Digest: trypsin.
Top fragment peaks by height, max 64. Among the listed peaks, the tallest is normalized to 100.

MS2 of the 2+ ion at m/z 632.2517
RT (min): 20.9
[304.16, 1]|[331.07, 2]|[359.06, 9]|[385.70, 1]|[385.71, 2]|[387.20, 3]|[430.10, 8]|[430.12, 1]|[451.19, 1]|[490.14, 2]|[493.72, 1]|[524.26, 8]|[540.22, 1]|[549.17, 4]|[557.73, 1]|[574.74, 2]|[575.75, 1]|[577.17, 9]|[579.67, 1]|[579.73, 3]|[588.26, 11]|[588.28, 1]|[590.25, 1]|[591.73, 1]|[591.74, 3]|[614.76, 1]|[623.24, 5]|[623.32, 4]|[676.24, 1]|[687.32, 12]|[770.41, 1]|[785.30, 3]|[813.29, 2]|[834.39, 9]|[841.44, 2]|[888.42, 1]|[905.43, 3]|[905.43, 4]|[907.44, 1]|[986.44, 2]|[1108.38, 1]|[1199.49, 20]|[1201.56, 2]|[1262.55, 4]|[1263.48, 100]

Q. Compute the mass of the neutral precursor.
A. The expression (m/z − 1.00728) × 2 evaluates to 1262.489 Da.

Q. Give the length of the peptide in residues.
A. Peptide length = 9 residues.

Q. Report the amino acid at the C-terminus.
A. The residue is arginine (R).

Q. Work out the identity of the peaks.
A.
y2: 304.16
a2: 331.07
b2: 359.06
y3-CH4SO: 387.20
b3: 430.10
y3: 451.19
y4-CH4SO: 524.26
a4: 549.17
y8(2+): 574.74
b4: 577.17
y4: 588.26
precursor-H2O(2+): 623.24
y5-CH4SO: 623.32
b5: 676.24
y5: 687.32
a6: 785.30
b6: 813.29
y6: 834.39
y7-CH4SO: 841.44
y7-NH3: 888.42
y7: 905.43
precursor: 1263.48

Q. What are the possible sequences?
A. DY[+79.9663]AFVHM[+15.9949]ER
Match probability: 99%

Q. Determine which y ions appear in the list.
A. y2, y3, y4, y5, y6, y7 and y8.